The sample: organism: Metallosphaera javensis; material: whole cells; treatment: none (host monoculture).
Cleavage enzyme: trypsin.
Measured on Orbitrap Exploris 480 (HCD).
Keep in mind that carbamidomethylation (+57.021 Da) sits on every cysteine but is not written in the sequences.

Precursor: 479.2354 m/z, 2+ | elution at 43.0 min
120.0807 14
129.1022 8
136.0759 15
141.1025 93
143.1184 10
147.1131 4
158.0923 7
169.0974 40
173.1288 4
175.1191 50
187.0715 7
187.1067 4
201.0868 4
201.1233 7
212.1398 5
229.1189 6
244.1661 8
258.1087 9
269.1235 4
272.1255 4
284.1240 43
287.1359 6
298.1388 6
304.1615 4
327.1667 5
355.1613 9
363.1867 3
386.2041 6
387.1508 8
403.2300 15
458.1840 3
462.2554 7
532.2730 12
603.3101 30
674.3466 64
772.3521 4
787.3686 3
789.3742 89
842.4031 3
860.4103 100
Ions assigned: y1 +R 175.1191, y2 +E 304.1615, y3 +V 403.2300, y4 +E 532.2730, y5 +A 603.3101, y6 +A 674.3466, y7 +D 789.3742, y8 +A 860.4103, b2 +PA 169.0974, b3 +D 284.1240, b4 +A 355.1613, y1-NH3 158.0923, y2-NH3 287.1359, y3-NH3 386.2041, y7-NH3 772.3521, y8-H2O 842.4031, a2 141.1025, a4 327.1667, int(AD) 187.0715, int(AE) 201.0868, int(EV-CO) 201.1233, int(EV) 229.1189, int(ADA) 258.1087, int(AAE) 272.1255, int(DAAE) 387.1508
Possible peptides:
* PADAAEVER (99%)
Modified residues: none; Theoretical neutral mass: 956.4563 Da; Precursor mass error: -0.1 ppm; Observed mass: 956.456 Da; Termini: one end was not made by the enzyme